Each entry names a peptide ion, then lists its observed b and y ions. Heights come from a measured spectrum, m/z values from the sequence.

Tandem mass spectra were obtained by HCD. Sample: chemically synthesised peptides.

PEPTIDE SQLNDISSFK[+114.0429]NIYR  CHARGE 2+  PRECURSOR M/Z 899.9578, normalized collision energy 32
175.119 12 y1+
216.098 83 b2+
329.182 14 b3+
338.182 18 y2+
443.225 4 b4+
451.266 6 y3+
558.252 14 b5+
565.309 18 y4+
671.336 3 b6+
735.870 3 y11++
792.412 4 y12++
807.447 13 y5+
954.516 16 y6+
1041.548 34 y7+
1128.580 100 y8+
1241.664 26 y9+
1356.691 22 y10+
1470.734 29 y11+
1583.818 12 y12+

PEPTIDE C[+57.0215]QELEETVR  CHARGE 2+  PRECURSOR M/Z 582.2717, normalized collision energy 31
175.119 30 y1+
274.187 5 y2+
289.096 41 b2+
375.235 16 y3+
418.139 30 b3+
504.278 35 y4+
531.223 3 b4+
633.320 61 y5+
660.266 1 b5+
746.404 62 y6+
875.447 100 y7+
1003.505 10 y8+

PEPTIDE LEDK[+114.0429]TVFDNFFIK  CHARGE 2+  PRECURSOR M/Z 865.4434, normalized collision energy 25
147.113 23 y1+
243.134 12 b2+
260.197 18 y2+
407.265 22 y3+
554.334 8 y4+
600.299 39 b4+
662.314 5 b10++
668.377 26 y5+
686.867 27 y10++
701.346 29 b5+
735.849 9 b11++
744.380 88 y11++
783.404 41 y6+
792.391 2 b12++
800.415 40 b6+
808.901 44 y12++
930.472 100 y7+
947.483 20 b7+
1029.540 63 y8+
1062.510 11 b8+
1130.588 87 y9+
1176.553 5 b9+
1323.622 11 b10+
1372.726 7 y10+
1470.690 11 b11+
1487.753 12 y11+
1583.774 11 b12+

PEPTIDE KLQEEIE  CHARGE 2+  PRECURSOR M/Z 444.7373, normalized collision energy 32
148.060 100 y1+
242.186 17 b2+
261.145 13 y2+
370.245 8 b3+
499.287 12 b4+
628.330 43 b5+
741.414 13 b6+

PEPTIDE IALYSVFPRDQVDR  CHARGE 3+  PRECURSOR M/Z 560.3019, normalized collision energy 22
175.119 1 y1+
185.128 27 b2+
298.213 10 b3+
443.230 3 y7++
461.276 2 b4+
516.765 8 y8++
517.273 4 y4+
566.299 9 y9++
609.815 45 y10++
691.347 62 y11++
747.889 100 y12++
783.407 41 y13++

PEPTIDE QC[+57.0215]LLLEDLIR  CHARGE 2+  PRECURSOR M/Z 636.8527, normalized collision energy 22
175.119 5 y1+
288.203 3 y2+
289.096 9 b2+
401.287 3 y3+
402.181 6 b3+
492.808 3 y8++
515.265 4 b4+
516.314 9 y4+
572.823 2 y9++
628.349 100 b5+
645.357 31 y5+
758.441 32 y6+
871.525 15 y7+
984.609 12 y8+

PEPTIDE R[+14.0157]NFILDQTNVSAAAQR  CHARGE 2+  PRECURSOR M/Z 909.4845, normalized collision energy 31
175.119 20 y1+
285.167 3 b2+
558.793 3 b9++
608.328 10 b10++
658.404 4 b5+
773.430 100 b6+
901.489 70 b7+
1045.538 94 y10+
1160.565 5 y11+
1215.648 6 b10+
1273.650 4 y12+
1386.734 3 y13+
1444.754 4 b13+
1515.791 9 b14+
1533.802 5 y14+
1643.850 6 b15+